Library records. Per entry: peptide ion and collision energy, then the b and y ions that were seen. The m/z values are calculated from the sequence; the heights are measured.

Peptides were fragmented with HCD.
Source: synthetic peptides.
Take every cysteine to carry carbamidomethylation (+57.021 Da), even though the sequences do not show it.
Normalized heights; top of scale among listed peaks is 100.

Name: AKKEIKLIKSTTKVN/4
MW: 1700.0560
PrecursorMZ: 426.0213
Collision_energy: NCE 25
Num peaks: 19
133.0608 22 y1
200.1394 22 b2
349.7316 33 b6^2+
351.5779 33 b9^3+
380.5885 22 b10^3+
389.2269 11 y7^2+
406.2737 11 b7^2+
415.6027 100 y11^3+
457.2769 44 b4
461.2718 33 y4
462.8157 22 b8^2+
490.6520 11 b13^3+
501.3152 100 y13^3+
502.3109 56 y9^2+
523.6748 22 b14^3+
526.8632 44 b9^2+
544.0135 33 y14^3+
562.3195 22 y5
566.3585 22 y10^2+

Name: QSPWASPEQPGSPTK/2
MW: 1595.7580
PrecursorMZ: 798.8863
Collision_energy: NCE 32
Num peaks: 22
147.1128 4 y1
216.0979 10 b2
248.1605 3 y2
313.1506 5 b3
345.2133 29 y3
432.2453 8 y4
470.7404 4 y9^2+
489.2667 3 y5
499.2299 3 b4
514.2563 3 y10^2+
570.2671 4 b5
586.3195 100 y6
642.8146 1 y12^2+
657.2991 2 b6
691.3409 32 y13^2+
714.3781 10 y7
843.4207 5 y8
940.4734 96 y9
1027.5055 71 y10
1098.5426 63 y11
1284.6219 15 y12
1381.6747 24 y13

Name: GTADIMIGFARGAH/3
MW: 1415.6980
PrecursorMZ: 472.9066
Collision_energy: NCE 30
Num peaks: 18
156.0768 25 y1
159.0764 30 b2
230.1135 3 b3
284.1353 1 y3
329.6746 3 y6^2+
345.1405 9 b4
358.1854 19 y7^2+
414.7274 32 y8^2+
440.2365 4 y4
480.2476 51 y9^2+
511.2736 14 y5
536.7897 13 y10^2+
594.3032 19 y11^2+
629.8217 12 y12^2+
658.3420 14 y6
715.3634 100 y7
828.4475 42 y8
959.4880 16 y9

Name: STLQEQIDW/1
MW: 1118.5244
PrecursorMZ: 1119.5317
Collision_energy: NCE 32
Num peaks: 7
189.0870 53 b2
205.0972 23 y1
302.1711 40 b3
320.1241 58 y2
430.2296 96 b4
559.2722 100 b5
687.3308 46 b6